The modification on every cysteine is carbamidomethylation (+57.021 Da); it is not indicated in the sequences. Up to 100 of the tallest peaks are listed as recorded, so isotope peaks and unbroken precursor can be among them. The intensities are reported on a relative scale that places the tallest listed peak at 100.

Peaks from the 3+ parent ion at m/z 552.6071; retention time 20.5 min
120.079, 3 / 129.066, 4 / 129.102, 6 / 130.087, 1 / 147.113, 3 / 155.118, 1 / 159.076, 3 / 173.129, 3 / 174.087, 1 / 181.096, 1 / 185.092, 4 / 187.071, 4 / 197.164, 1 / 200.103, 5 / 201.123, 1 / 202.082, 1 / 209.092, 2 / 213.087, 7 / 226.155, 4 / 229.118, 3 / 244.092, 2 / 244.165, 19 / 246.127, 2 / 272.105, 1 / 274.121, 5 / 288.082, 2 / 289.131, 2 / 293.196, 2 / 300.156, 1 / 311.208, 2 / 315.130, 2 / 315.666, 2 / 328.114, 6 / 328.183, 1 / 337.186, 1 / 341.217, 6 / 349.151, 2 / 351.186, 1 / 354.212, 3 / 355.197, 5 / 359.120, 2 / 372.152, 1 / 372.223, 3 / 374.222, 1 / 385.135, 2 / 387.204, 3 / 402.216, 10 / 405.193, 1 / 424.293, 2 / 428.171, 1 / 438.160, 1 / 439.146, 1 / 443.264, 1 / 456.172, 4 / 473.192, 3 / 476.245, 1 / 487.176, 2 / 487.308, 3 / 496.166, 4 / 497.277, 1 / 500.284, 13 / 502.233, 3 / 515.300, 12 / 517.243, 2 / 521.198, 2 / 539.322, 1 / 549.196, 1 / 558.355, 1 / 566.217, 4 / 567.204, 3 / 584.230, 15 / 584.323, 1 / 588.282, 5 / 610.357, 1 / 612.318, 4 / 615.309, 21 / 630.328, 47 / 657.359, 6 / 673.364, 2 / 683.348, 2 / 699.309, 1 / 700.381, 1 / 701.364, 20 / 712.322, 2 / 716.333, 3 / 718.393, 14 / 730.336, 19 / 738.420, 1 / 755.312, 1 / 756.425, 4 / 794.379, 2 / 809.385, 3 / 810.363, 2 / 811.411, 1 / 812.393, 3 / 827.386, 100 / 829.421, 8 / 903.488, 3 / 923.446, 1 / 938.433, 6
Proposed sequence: KCIIDAQPDDGAQPK
Conf.: very high, 99%
Alternative assignments: none
Modifications: only the fixed ones
Elemental formula: C69H114N20O25S
Monoisotopic mass: 1654.7985 Da
Precursor error: +0.6 ppm
Backbone bonds with an ion: 13 of 14
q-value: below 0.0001
Protein: Uncharacterized protein (SMACR_04310, A0A8S9A1T9)
Measured neutral mass: 1654.799 Da
Residues the ladder does not order: K1-C2
What each peak is: GA internal (129.07), y1-H2O (129.10), y1-NH3 (130.09), y1 (147.11), DA-CO internal (159.08), PD-CO internal (185.09), DA internal (187.07), AQ internal (200.10), ID-CO internal (201.12), PD internal (213.09), y2-H2O (226.16), ID internal (229.12), DGA internal (244.09), y2 (244.17), CI-CO internal (246.13), b2-NH3 (272.11), CI internal (274.12), DDG internal (288.08), b2 (289.13), IDA internal (300.16), DAQ internal (315.13), b5++ (315.67), PDD internal (328.11), b6++ (351.19), y3-H2O (354.21), y3-NH3 (355.20), DDGA internal (359.12), DGAQ internal (372.15), y3 (372.22), a3 (374.22), PDDG internal (385.14), CII internal (387.20), b3 (402.22), y8-H2O++ (405.19), y4 (443.26), QPDD internal (456.17), a4 (487.31), y5 (500.28), CIID internal (502.23), b4 (515.30), PDDGAQ internal (584.23), b5-H2O (612.32), y6 (615.31), b5 (630.33), a6 (673.36), b6-H2O (683.35), b6 (701.36), y7-H2O (712.32), y7 (730.34), y8-NH3 (810.36), b7-H2O (811.41), b7-NH3 (812.39), y8 (827.39), b7 (829.42)
Another precursor seems to contribute: NSFVSTQPPK [z=2] - b2 (202.08), y3 (341.22), b3 (349.15), y6 (657.36), y7 (756.43), y8 (903.49)

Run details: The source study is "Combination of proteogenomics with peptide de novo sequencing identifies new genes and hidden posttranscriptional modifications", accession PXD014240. Species: Sordaria macrospora. Recorded for this sample: strain: R19027 (wild type); genotype: wild type; genome: PRJNA391581; material: mycelium; time: 7 days; medium: BMM liquid medium; method: trypsin digestion, pH 8. The proteins underwent trypsin digestion.